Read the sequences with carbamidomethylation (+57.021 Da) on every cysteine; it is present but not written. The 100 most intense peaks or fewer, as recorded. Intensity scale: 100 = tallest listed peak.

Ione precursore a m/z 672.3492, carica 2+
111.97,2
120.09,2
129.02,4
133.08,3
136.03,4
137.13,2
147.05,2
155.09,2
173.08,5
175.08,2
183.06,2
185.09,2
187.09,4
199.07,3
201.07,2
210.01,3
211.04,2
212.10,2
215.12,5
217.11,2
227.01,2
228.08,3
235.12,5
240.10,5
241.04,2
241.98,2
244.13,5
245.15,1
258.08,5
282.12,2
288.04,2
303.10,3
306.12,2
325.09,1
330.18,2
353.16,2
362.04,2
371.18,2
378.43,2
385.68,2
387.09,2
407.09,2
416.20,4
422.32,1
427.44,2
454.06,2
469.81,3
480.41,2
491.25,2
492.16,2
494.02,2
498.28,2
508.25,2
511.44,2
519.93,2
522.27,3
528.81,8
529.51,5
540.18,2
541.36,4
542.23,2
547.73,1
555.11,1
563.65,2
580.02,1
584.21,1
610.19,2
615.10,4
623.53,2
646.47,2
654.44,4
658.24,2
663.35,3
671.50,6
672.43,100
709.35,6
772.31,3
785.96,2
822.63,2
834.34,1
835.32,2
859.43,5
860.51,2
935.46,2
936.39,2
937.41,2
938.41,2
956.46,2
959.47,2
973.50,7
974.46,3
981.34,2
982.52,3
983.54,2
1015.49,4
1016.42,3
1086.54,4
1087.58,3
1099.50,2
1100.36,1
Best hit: EQLNSNEIIQR, 99%
Modified residues: none
Backbone bonds with an ion: 7 of 10
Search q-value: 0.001
Protein match: Ubiquitin carboxyl-terminal hydrolase 7 (UBP7, P40453)
Observed mass: 1342.684 Da
Labelled peaks: 175.08 y(1), 303.10 y(2), 416.20 y(3), 772.31 y(6), 859.43 y(7), 973.50 y(8), 1086.54 y(9), 258.08 b(2), 371.18 b(3), 956.46 y(8)-NH3, 240.10 b(2)-H2O, 353.16 b(3)-H2O, 663.35 precursor-H2O++, 860.51 y(7) M+1, 974.46 y(8) M+1, 1087.58 y(9) M+1

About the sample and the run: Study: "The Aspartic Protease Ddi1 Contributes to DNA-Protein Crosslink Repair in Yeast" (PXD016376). Sample source (organism): Saccharomyces cerevisiae. The sample: material: chromatin fraction. Enzyme used for proteolysis: trypsin. Fragmentation by HCD; spectra measured on Orbitrap Fusion. The fragment scans are low resolution (about ±0.5 m/z).